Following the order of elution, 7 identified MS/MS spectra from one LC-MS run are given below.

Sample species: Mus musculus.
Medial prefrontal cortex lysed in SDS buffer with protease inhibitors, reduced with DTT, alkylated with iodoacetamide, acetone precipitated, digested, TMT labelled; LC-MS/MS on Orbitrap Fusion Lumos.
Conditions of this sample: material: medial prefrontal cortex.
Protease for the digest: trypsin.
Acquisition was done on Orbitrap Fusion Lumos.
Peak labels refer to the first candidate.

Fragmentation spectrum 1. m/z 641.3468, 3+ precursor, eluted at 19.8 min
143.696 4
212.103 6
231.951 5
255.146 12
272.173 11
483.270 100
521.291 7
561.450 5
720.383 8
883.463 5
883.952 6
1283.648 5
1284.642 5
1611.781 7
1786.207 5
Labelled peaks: 272.173 is y2 +PR; 483.270 is y4 +PN; 521.291 is b2 +(+304.21)-TD; 720.383 is b7++; 255.146 is y2-NH3; 212.103 is internal PN
Putative peptide: (+304.21)-TDQENK(+304.21)DPNPR (0.90)
Modifications: a TMTpro tag on the N-terminus and a TMTpro tag on K6
Theoretical neutral mass: 1921.0150 Da

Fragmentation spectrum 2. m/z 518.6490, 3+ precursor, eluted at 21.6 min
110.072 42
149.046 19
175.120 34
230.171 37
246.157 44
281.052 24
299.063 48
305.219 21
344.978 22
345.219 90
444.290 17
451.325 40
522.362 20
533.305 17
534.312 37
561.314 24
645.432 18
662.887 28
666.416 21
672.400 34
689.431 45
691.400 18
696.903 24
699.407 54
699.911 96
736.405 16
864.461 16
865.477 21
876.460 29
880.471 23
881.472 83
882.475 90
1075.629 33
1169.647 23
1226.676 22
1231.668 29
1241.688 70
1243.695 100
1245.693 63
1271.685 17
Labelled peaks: 451.325 is y1 +K(+304.21); 522.362 is y2 +A; 666.416 is y4 +GS; 689.431 is b3 +(+304.21)-RLD; 345.219 is b3++; 672.400 is b3-NH3; 305.219 is intact tag
Putative peptide: (+304.21)-RLDQAGSAK(+304.21) (0.99)
Modifications: a TMTpro tag on the N-terminus and a TMTpro tag on K9
Theoretical neutral mass: 1552.9182 Da

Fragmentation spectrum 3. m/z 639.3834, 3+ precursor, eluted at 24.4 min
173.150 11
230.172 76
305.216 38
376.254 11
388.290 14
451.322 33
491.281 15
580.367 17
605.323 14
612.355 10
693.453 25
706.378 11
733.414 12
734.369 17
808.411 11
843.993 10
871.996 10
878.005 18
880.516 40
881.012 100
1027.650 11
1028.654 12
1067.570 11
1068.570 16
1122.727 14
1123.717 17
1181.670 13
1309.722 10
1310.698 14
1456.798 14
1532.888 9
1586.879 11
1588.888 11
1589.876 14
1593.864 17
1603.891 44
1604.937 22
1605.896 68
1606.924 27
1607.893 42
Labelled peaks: 451.322 is y1 +K(+304.21); 580.367 is y2 +E; 693.453 is y3 +L; 491.281 is b2 +(+304.21)-GE; 605.323 is b3 +N; 734.369 is b4 +E; 612.355 is b6++ +GK(+304.21); 733.414 is b8++ +LE; 706.378 is a4; 305.216 is intact tag
Putative peptide: (+304.21)-GENEGK(+304.21)LEK(+304.21) (0.99)
Modifications: a TMTpro tag on the N-terminus, a TMTpro tag on K6 and a TMTpro tag on K9
Theoretical neutral mass: 1915.1196 Da

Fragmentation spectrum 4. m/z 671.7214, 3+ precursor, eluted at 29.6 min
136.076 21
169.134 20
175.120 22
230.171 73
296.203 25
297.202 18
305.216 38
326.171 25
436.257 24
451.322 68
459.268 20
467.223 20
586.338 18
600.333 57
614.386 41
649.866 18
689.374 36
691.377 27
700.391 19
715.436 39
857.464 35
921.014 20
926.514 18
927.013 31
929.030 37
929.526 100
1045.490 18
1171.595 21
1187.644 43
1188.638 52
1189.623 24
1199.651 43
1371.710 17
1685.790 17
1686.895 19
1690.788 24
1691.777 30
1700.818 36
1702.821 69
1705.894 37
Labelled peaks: 451.322 is y1 +K(+304.21); 614.386 is y2 +Y; 715.436 is y3 +T; 436.257 is b1 +(+304.21)-M; 1199.651 is b8; 600.333 is b8++; 649.866 is b9++ +V; 700.391 is b10++ +T; 926.514 is y5-NH3; 689.374 is b3-NH3; 857.464 is b5-NH3; 326.171 is internal PVE; 136.076 is immonium Y; 305.216 is intact tag
Putative peptide: (+304.21)-MNRPAPVEVTYK(+304.21) (0.90)
Modifications: a TMTpro tag on the N-terminus and a TMTpro tag on K12
Theoretical neutral mass: 2012.1374 Da

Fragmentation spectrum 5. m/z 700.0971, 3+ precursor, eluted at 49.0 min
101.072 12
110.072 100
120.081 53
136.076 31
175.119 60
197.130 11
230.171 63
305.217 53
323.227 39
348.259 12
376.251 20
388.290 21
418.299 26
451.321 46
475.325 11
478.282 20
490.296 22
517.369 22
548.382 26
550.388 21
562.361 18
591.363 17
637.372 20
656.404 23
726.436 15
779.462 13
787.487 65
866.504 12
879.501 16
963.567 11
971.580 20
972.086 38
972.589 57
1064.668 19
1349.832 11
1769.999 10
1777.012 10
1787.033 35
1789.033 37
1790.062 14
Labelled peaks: 175.119 is y1 +R; 478.282 is y4 +GFV; 591.363 is y5 +L; 787.487 is y7 +PV; 376.251 is b1 +(+304.21)-A; 490.296 is b2 +N; 637.372 is b3 +F; 879.501 is b5 +LE; 656.404 is b6++ +K(+304.21); 348.259 is a1; 120.081 is immonium F; 305.217 is intact tag
Putative peptide: (+304.21)-ANFLEK(+304.21)PVLGFVR (0.99)
Modifications: a TMTpro tag on the N-terminus and a TMTpro tag on K6
Theoretical neutral mass: 2097.2596 Da

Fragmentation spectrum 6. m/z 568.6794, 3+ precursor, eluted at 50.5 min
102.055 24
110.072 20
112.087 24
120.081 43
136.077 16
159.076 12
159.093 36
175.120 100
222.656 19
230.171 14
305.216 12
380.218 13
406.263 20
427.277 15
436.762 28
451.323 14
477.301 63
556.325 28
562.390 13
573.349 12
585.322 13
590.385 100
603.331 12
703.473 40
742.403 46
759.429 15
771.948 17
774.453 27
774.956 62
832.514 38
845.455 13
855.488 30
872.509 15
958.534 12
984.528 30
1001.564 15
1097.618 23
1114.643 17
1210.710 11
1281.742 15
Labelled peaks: 175.120 is y1 +R; 222.656 is y3++ +LR; 573.349 is y4 +E; 759.429 is y5 +W; 380.218 is y5++; 872.509 is y6 +L; 436.762 is y6++; 1001.564 is y7 +E; 1114.643 is y8 +L; 406.263 is b1 +(+304.21)-T; 477.301 is b2 +A; 590.385 is b3 +L; 703.473 is b4 +L; 832.514 is b5 +E; 427.277 is y3-NH3; 556.325 is y4-NH3; 742.403 is y5-NH3; 855.488 is y6-NH3; 984.528 is y7-NH3; 1097.618 is y8-NH3; 1210.710 is y9-NH3; 1281.742 is y10-NH3; 562.390 is a3; 102.055 is immonium E; 112.087 is immonium R-NH3; 159.093 is immonium W; 305.216 is intact tag
Putative peptide: (+304.21)-TALLELWELRR (0.99)
Modifications: a TMTpro tag on the N-terminus
Theoretical neutral mass: 1703.0055 Da

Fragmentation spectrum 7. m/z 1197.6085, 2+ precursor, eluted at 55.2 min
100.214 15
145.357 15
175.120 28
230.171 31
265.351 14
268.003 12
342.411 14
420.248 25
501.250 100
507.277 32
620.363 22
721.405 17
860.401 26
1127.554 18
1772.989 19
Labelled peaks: 175.120 is y1 +R; 501.250 is y3 +YY; 860.401 is y6 +PFD; 1127.554 is y9 +PVA; 420.248 is b1 +(+304.21)-D; 507.277 is b2 +S; 620.363 is b3 +L; 721.405 is b4 +T
Putative peptide: (+304.21)-DSLTVSWSSPVAPFDYYR (0.90)
Modifications: a TMTpro tag on the N-terminus
Theoretical neutral mass: 2393.1864 Da